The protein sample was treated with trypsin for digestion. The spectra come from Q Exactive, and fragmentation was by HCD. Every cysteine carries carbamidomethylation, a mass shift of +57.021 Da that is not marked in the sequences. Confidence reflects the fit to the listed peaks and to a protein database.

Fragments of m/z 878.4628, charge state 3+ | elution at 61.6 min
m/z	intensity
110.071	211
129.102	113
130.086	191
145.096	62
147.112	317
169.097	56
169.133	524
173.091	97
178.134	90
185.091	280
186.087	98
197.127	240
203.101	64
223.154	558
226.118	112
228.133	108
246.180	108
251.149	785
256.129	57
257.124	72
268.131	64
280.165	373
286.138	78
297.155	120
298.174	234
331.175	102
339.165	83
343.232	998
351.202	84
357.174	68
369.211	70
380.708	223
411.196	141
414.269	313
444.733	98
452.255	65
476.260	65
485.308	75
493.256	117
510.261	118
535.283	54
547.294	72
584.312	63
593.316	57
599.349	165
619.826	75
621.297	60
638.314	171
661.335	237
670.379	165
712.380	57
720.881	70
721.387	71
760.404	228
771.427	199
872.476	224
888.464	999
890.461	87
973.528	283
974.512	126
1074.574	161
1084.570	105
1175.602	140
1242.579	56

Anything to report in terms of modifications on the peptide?
Modifications to report: none.

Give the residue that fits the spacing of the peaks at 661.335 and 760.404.
Gap of 99.069 observed, consistent with residue mass 99.068 for valine (V).

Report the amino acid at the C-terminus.
That is lysine (K).

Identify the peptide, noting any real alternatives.
HLPQANVQPVTATTTTTTTANAAPVK (90%)

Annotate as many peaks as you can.
b(8) = 888.46; y(3) = 343.23; b(2) = 251.15; a(2) = 223.15; internal-PV-CO = 169.13; internal-PVT-H2O = 280.17; y(1) = 147.11; y(4) = 414.27; y(10) = 973.53; internal-TT-H2O = 185.09; internal-PV = 197.13; b(6) = 661.34; internal-PVT = 298.17; b(7) = 760.40; y(9) = 872.48; b(7)^2 = 380.71; imm H = 110.07; y(8) = 771.43; y(1)-NH3 = 130.09; y(6) = 599.35; y(7) = 670.38; y(11) = 1074.57; internal-PQAN = 411.20; y(12) = 1175.60; internal-PQA = 297.16; internal-PQANV = 510.26; b(9)^2 = 493.26; y(1)-H2O = 129.10; internal-PQ = 226.12; y(2) = 246.18; internal-VQ = 228.13; b(10) = 1084.57; b(6)^2 = 331.18; internal-AN = 186.09; b(8)^2 = 444.73; internal-TA = 173.09; b(12)-H2O^2 = 619.83; y(5) = 485.31; b(5) = 547.29; internal-ANA = 257.12; b(14)-H2O^2 isotope = 721.39; internal-PVTA = 369.21; b(14)-H2O^2 = 720.88; b(4) = 476.26; internal-TT = 203.10; b(11)-H2O^2 = 584.31; internal-TA-CO = 145.10; b(11)^2 = 593.32; internal-AP = 169.10

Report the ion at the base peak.
The peak at m/z 888.464 is assigned to b(8), which represents the first 8 residues (HLPQANVQ), charge 1+.

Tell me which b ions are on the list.
b2, b4, b5, b6, b7, b8, b9, b10 and b11.

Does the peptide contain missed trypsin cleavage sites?
No missed cleavages.

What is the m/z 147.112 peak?
m/z 147.112 is labelled y(1), which refers to the last residue (K), charge 1+.